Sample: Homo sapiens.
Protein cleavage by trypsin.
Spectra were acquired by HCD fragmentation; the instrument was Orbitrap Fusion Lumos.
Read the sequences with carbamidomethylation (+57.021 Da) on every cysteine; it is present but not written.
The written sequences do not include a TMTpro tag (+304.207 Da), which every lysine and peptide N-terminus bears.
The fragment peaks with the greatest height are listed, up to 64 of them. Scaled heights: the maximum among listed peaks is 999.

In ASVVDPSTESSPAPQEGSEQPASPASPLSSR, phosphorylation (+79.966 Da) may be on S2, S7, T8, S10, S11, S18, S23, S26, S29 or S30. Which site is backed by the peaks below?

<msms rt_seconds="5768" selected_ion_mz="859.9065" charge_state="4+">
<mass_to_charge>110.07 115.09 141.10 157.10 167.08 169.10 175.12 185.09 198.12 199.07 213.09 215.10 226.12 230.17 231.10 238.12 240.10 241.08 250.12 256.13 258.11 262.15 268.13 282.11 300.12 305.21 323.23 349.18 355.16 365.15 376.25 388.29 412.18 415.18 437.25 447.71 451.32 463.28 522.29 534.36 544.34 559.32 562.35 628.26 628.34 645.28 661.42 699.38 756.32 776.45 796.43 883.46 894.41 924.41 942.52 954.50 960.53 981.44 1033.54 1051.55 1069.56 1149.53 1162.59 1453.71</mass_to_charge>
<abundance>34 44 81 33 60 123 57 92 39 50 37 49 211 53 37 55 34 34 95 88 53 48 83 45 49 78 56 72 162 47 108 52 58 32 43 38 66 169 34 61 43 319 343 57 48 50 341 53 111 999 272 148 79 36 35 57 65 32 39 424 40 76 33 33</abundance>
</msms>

S26 accounts for y8^2+ at 447.71 and y8 at 894.41, which S23 cannot do. S26, not S29, is consistent with y3 at 349.18 and y5 at 559.32. The modification must be on S26, not on S30, to fit y2 at 262.15, y3 at 349.18 and y5 at 559.32. The modification is located at S26, i.e. ASVVDPSTESSPAPQEGSEQPASPAS[Phospho]PLSSR.

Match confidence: 0.99
Peak labels:
* 175.12 = y1
* 262.15 = y2
* 349.18 = y3
* 559.32 = y5
* 894.41 = y8
* 447.71 = y8^2+
* 981.44 = y9
* 1149.53 = y11
* 376.25 = b1
* 463.28 = b2
* 562.35 = b3
* 661.42 = b4
* 776.45 = b5
* 960.53 = b7
* 628.34 = y6-H3PO4
* 699.38 = y7-H3PO4
* 796.43 = y8-H3PO4
* 883.46 = y9-H3PO4
* 954.50 = y10-H3PO4
* 1051.55 = y11-H3PO4
* 544.34 = b3-H2O
* 942.52 = b7-H2O
* 534.36 = a3
* 141.10 = int PA-CO
* 157.10 = int PS-CO
* 167.08 = int PS-H2O
* 169.10 = int PA
* 185.09 = int PS
* 198.12 = int PQ-CO
* 213.09 = int DP
* 215.10 = int VD
* 226.12 = int PQ
* 231.10 = int TE
* 238.12 = int SPA-H2O
* 240.10 = int QE-H2O
* 256.13 = int SPA
* 258.11 = int QE
* 282.11 = int DPS-H2O
* 300.12 = int DPS
* 355.16 = int PQE
* 412.18 = int PQEG
* 415.18 = int PSTE
* 628.26 = int PQEGSE
* 305.21 = whole tag